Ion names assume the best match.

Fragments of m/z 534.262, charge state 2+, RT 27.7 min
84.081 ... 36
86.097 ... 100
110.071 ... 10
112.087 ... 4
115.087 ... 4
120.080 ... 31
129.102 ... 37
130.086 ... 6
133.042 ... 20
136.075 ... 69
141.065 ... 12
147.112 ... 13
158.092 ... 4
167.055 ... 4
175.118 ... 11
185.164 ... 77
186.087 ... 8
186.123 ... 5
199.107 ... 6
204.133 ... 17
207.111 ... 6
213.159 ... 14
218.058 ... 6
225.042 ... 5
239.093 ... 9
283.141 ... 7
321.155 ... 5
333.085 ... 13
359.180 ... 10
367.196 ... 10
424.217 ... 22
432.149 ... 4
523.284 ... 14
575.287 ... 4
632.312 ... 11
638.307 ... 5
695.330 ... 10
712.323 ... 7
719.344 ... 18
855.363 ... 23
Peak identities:
147.112,y1 +K
204.133,y2 +G
367.196,y3 +Y
424.217,y4 +G
523.284,y5 +V
638.307,y6 +D
695.330,y7 +G
855.363,y8 +C[Carbamidomethyl]
213.159,b2 +LV
129.102,y1-H2O
130.086,y1-NH3
186.123,y2-H2O
185.164,a2
218.058,int. C[Carbamidomethyl]G
333.085,int. C[Carbamidomethyl]GD
432.149,int. VC[Carbamidomethyl]GD
84.081,Imm-K-NH3
86.097,Imm-L/I
133.042,Imm-C(cam)
136.075,Imm-Y
Peptide matches: {"LVC[Carbamidomethyl]GDVGYGK": "99%"}
Chemical formula: C46H74N12O15S
Calculated monoisotopic mass: 1066.5117 Da
Source protein: Transcription-repair-coupling factor (mfd, A0A0K2GJ73)
Location: 628-637
Species: Nitrospira moscoviensis
Precursor neutral mass: 1066.509 Da
Stretches of unproven order: L1-V2

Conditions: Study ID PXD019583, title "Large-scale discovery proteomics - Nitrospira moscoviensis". Source organism: Nitrospira moscoviensis. Conditions of this sample: run type: fraction series; strain: M-1; genome: NZ_CP011801.1; material: cells; medium: NOB mineral salts medium with nitrite; setting: membrane bioreactor, steady state; extract: soluble protein fraction, high pH reversed-phase fractionated; fraction: high pH fraction 3. Proteolysis: trypsin. Spectra from Q Exactive.